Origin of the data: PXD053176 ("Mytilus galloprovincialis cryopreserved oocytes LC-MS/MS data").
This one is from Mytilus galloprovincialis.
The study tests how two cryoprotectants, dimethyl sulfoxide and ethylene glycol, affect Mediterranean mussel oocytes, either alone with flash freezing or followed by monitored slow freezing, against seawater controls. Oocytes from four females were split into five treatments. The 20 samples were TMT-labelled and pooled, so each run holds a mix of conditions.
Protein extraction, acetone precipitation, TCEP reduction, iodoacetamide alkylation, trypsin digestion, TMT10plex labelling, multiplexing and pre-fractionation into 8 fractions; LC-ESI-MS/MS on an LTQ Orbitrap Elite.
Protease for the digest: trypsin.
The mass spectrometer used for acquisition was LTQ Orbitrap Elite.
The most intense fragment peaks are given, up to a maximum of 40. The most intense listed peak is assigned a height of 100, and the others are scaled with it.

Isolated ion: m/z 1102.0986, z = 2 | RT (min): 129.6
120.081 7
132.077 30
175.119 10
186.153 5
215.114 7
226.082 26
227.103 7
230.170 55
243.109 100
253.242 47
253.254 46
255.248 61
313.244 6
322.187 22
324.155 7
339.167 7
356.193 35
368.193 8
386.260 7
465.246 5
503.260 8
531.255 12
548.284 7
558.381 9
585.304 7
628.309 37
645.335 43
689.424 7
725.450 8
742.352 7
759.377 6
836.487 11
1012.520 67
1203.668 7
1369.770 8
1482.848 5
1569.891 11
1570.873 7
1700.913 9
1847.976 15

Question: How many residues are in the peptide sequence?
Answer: Length: 17 residues.

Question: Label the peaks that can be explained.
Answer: 243.109 (b2), 1012.520 (y9), 230.170 (tag ion), 645.335 (y5), 628.309 (y5-NH3), 356.193 (b3), 226.082 (b2-NH3), 322.187 (y2), 531.255 (y4-NH3), 1569.891 (y12), 175.119 (y1), 558.381 (int(SLK[TMT6plex])), 1369.770 (y10), 368.193 (int(PGVN)), 503.260 (b4), 227.103 (int(PE)), 215.114 (a2), 120.081 (F immonium), 742.352 (y6-NH3), 324.155 (int(PPE)), 689.424 (int(MSLK[TMT6plex])), 548.284 (y4), 339.167 (b3-NH3), 759.377 (y6), 1482.848 (y11), 465.246 (int(PGVNP))

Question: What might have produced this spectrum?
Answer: NQIFMSLK[TMT6plex]PGVNPPEFR - 0.99

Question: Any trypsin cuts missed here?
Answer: None present.

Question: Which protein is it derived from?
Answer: Vitellogenin (MGAL_10B083961, A0A8B6F3S5), residues 1094 to 1110.

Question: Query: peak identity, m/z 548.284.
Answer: The m/z 548.284 peak is y4, meaning the last 4 residues (PEFR), charge 1+.